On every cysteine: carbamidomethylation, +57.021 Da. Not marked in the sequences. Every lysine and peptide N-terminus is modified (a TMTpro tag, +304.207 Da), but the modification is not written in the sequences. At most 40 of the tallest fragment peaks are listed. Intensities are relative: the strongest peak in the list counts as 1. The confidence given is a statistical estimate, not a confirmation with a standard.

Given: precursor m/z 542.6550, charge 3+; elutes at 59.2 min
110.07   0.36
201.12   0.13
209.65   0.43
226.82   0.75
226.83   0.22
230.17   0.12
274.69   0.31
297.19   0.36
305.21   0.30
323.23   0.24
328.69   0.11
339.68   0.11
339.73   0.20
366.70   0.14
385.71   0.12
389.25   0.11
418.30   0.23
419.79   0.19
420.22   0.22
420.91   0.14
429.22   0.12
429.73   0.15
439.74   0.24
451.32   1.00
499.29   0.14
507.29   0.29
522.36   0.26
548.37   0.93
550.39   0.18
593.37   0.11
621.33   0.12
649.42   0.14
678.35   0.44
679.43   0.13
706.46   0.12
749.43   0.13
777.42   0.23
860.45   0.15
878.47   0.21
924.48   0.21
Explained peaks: [(451.32, "y1"), (548.37, "y2"), (678.35, "b3"), (274.69, "y2^2"), (305.21, "whole tag"), (507.29, "b1"), (777.42, "b4"), (878.47, "b5"), (860.45, "b5-H2O"), (649.42, "y3"), (749.43, "a4"), (621.33, "b2")]
Possible sequences:
* W[+15.9949]NGVTVTPK 90%
Mass error: -0.1 ppm | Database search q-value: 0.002

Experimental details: Digestion enzyme: trypsin. The measurements were made on Orbitrap Fusion Lumos.